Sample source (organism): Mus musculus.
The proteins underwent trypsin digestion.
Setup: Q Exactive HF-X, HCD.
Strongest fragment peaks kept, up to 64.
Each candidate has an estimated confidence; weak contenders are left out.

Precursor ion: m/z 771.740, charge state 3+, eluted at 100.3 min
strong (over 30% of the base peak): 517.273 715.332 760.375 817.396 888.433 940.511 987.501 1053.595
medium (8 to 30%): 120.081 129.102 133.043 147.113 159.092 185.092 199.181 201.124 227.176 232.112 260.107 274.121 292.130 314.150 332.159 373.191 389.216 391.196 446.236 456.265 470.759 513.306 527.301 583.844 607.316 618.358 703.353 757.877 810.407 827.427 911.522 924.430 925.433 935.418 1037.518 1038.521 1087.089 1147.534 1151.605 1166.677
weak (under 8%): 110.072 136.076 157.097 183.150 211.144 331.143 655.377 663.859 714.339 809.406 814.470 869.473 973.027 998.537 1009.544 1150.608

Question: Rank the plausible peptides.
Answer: LLGDQKVDAILC[+57.0215]VAGGWAGGNAK, probability 99%

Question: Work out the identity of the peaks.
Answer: {"y1": 147.113, "y4": 389.216, "y5": 446.236, "y6": 517.273, "y7": 703.353, "y8": 760.375, "y9": 817.396, "y10": 888.433, "y11": 987.501, "y12": 1147.534, "b2": 227.176, "b6": 655.377, "b8": 869.473, "b9": 940.511, "b9^2+": 470.759, "b10": 1053.595, "b10^2+": 527.301, "b11": 1166.677, "b11^2+": 583.844, "b12^2+": 663.859, "y1-H2O": 129.102, "y2-NH3": 201.124, "a2": 199.181, "C[+57.0215]V-CO internal": 232.112, "C[+57.0215]V internal": 260.107, "LC[+57.0215] internal": 274.121, "C[+57.0215]VA internal": 331.143, "LC[+57.0215]V internal": 373.191, "immonium C(cam)": 133.043, "immonium W": 159.092}
Probably mixed in: GSFVLLDGETFEVK, charge 2, m/z 770.89; its peaks: b3 292.130, b4 391.196, y7 809.406, y8 924.430, y9 1037.518, y10 1150.608